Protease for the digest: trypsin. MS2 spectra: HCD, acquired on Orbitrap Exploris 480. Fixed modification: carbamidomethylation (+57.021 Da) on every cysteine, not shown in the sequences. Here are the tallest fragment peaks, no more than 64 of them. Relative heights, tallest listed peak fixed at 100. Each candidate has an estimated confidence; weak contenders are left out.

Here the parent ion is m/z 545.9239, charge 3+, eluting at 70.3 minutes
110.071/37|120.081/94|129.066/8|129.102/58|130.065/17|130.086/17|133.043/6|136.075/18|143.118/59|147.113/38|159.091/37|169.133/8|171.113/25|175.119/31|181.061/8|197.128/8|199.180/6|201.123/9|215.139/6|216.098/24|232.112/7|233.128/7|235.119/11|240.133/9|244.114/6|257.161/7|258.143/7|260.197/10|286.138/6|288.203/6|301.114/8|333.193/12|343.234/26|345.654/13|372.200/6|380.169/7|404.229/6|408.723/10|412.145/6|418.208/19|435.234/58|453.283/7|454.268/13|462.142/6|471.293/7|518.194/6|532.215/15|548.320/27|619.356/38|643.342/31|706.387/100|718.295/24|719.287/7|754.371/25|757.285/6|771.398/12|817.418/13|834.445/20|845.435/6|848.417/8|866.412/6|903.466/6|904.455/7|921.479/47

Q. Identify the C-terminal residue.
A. Lysine, written K.

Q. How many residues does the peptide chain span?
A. Peptide length = 13 residues.

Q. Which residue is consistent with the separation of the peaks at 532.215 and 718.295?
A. The spacing comes out at 186.080. That corresponds to tryptophan (W), residue mass 186.079.

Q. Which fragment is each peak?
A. 147.113 y_1; 343.234 y_3; 471.293 y_4; 643.342 y_6; 771.398 y_7; 257.161 b_2; 532.215 b_4; 718.295 b_5; 129.102 y_1-H2O; 130.086 y_1-NH3; 453.283 y_4-H2O; 454.268 y_4-NH3; 754.371 y_7-NH3; 240.133 b_2-NH3; 120.081 b_2-H2O²⁺; 301.114 internal-QGD; 462.142 internal-CDW; 133.043 imm C(cam); 159.091 imm W

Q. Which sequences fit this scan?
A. KQCDWFQGDQPVK
Confidence: 99%
Another precursor seems to contribute: GLSQSALPYR, charge 2, m/z 546.29; its peaks: 171.113 b_2; 175.119 y_1; 258.143 b_3; 435.234 y_3; 548.320 y_4; 619.356 y_5; 706.387 y_6; 834.445 y_7; 921.479 y_8